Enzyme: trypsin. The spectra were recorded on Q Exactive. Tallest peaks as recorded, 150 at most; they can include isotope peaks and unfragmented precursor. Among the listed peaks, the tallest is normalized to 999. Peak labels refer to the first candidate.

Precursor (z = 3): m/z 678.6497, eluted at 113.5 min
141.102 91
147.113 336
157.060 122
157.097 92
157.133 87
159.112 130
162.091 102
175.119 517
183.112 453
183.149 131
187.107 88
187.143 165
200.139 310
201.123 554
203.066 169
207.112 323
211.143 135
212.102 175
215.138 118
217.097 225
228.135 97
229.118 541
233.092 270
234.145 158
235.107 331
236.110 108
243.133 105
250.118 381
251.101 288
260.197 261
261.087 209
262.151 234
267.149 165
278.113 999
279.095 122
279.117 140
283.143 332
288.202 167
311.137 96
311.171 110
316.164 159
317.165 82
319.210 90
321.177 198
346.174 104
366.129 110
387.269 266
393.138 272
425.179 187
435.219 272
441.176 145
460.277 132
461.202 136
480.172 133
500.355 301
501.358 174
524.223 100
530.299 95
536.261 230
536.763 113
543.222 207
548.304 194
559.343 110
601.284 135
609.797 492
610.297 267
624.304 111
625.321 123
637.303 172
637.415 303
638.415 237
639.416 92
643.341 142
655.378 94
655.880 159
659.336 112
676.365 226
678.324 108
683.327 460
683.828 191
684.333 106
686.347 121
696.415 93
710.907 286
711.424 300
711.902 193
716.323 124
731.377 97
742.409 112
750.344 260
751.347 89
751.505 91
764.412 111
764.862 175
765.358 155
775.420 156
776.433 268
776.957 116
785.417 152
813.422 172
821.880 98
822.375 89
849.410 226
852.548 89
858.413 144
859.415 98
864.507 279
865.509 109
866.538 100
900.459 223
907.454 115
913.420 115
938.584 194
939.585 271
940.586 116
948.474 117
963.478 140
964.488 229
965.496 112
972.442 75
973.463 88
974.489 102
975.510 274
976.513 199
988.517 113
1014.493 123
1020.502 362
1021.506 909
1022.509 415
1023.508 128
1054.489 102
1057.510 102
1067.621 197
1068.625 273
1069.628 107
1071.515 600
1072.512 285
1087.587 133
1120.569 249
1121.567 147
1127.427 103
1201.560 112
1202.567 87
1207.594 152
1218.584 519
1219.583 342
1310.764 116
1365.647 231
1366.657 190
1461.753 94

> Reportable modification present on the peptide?
None to report.

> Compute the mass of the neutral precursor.
2032.927 Da, which is the difference m/z − 1.00728 multiplied by 3.

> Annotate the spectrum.
y1	147.113
a2	201.123
b2	229.118
y2	234.145
y3	321.177
internal DYN	393.138
internal NYF	425.179
y4	435.219
internal YNY	441.176
y10++	536.261
y10++ iso1	536.763
y5	548.304
y11-NH3++	601.284
y11++	609.797
y11++ iso1	610.297
y6-NH3	659.336
y6	676.365
y12++	683.327
y12++ iso1	683.828
y12++ iso2	684.333
y13++	764.862
y13++ iso1	765.358
y7	813.422
y14++	821.880
y14++ iso1	822.375
y8	900.459
y9	1014.493
y10-NH3	1054.489
y10	1071.515
y10 iso1	1072.512
y11-NH3	1201.560
y11-NH3 iso1	1202.567
y11	1218.584
y11 iso1	1219.583
y12	1365.647
y12 iso1	1366.657

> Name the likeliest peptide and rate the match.
  LDYNYFFGNSHQINSSK: firm
Probable second peptide in the scan: KLVIGQGGLLSTPAASHIIR, 3+, precursor 677.74. Ions: y1 175.119, y2 288.202, b6 639.416, y6 696.415, y8 864.507, b9 866.538